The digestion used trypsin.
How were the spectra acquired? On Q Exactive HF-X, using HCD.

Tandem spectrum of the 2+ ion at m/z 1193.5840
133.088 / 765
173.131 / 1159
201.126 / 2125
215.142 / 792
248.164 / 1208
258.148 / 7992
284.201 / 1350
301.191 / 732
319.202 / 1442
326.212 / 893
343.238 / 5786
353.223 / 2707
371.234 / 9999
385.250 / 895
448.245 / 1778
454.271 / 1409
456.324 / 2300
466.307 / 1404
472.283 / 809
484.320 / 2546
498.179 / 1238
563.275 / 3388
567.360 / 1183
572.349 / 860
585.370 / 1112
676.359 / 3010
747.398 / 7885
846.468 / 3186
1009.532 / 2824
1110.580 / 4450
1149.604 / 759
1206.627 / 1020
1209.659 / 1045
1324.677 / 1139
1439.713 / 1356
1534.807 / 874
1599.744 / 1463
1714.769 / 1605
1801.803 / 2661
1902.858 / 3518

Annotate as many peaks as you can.
y2 248.164 | y3 319.202 | y4 448.245 | y5 563.275 | y6 676.359 | y7 747.398 | y8 846.468 | y9 1009.532 | y10 1110.580 | y11 1209.659 | y12 1324.677 | y13 1439.713 | y14 1599.744 | y15 1714.769 | y16 1801.803 | y17 1902.858 | b2 201.126 | b3 258.148 | b4 371.234 | b5 484.320 | b6 585.370 | y3-H2O 301.191 | b4-H2O 353.223 | b5-H2O 466.307 | b6-H2O 567.360 | a2 173.131 | a4 343.238 | a5 456.324 | int IT 215.142 | int LGL 284.201 | int GLIT 385.250

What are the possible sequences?
SLGLITSDC[Carbamidomethyl]DDVTYVALDEATK [99%]

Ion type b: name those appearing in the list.
b2, b3, b4, b5 and b6.

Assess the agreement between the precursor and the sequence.
The error is +11.6 ppm, given a calculated m/z of 1193.5701.